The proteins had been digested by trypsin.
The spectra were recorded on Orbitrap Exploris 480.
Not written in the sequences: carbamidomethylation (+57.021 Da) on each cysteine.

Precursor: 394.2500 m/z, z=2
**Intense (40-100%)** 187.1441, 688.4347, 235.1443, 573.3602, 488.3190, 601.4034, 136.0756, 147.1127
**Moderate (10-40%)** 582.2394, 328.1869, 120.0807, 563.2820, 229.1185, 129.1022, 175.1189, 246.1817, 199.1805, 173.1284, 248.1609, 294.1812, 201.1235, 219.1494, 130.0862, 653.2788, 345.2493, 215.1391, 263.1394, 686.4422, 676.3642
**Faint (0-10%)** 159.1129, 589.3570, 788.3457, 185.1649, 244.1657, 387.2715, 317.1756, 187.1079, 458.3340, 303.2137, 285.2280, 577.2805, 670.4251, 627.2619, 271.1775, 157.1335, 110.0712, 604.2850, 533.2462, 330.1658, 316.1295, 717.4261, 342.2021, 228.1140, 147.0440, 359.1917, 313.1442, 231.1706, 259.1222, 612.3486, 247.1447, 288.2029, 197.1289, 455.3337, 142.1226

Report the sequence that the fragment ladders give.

With a charge of 2+, the precursor at m/z 394.2500 amounts to 786.485 Da as a neutral molecule.

y series from the C-terminal end, starting value H2O + H+ (19.018):
y1 147.1127: +128.0949 = K
y2 246.1817: +99.0690 = V
y3 345.2493: +99.0676 = V
y4 458.3340: +113.0847 = L/I
y5 573.3602: +115.0262 = D
y6 686.4422: +113.0820 = L/I
Step from the final y ion to the whole peptide (MH+): 101.05 = T

The b series goes from the N-terminus, and its starting value is a proton (1.007):
b2 215.1391: +214.1318 = a gap consistent with L/I + T
b3 330.1658: +115.0267 = D

Sequence matched: TIDIVVK (theoretical mass 786.485 Da). The ladders do not distinguish L from I.

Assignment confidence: very strong
Identified fragments:
187.1441  a2
573.3602  y5
147.1127  y1
328.1869  internal-DIV
129.1022  y1-H2O
246.1817  y2
130.0862  y1-NH3
345.2493  y3
215.1391  b2
686.4422  y6
458.3340  y4
330.1658  b3
342.2021  internal-IDI
197.1289  b2-H2O